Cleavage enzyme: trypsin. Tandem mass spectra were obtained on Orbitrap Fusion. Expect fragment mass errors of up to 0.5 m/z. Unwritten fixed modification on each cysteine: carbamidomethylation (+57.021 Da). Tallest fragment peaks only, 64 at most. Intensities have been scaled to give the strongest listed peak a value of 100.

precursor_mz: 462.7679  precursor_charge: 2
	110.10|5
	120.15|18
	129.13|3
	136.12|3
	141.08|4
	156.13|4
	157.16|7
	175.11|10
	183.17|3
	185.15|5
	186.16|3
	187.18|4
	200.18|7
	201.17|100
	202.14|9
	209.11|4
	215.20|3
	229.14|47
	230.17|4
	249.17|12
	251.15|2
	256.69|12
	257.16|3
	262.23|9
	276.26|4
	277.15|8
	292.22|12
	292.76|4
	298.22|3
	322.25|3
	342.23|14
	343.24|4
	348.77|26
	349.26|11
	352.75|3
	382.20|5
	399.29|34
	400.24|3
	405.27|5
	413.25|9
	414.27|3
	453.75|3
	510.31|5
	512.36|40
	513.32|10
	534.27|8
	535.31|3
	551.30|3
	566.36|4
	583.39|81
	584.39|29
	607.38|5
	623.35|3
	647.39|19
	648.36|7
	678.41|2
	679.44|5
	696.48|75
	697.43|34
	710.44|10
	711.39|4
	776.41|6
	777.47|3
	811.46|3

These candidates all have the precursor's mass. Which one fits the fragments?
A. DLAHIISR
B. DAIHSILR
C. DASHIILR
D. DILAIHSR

Final answer: D, DILAIHSR.

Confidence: high, 99%
Peak assignments: [(110.10, "immonium H"), (157.16, "y1-H2O"), (175.11, "y1"), (201.17, "a2"), (229.14, "b2"), (256.69, "y4++"), (262.23, "y2"), (292.22, "y5++"), (342.23, "b3"), (348.77, "y6++"), (382.20, "y3-NH3"), (399.29, "y3"), (400.24, "y3 M+1"), (405.27, "y7++"), (413.25, "b4"), (414.27, "b4 M+1"), (512.36, "y4"), (513.32, "y4 M+1"), (566.36, "y5-NH3"), (583.39, "y5"), (584.39, "y5 M+1"), (678.41, "y6-H2O"), (679.44, "y6-NH3"), (696.48, "y6"), (697.43, "y6 M+1")]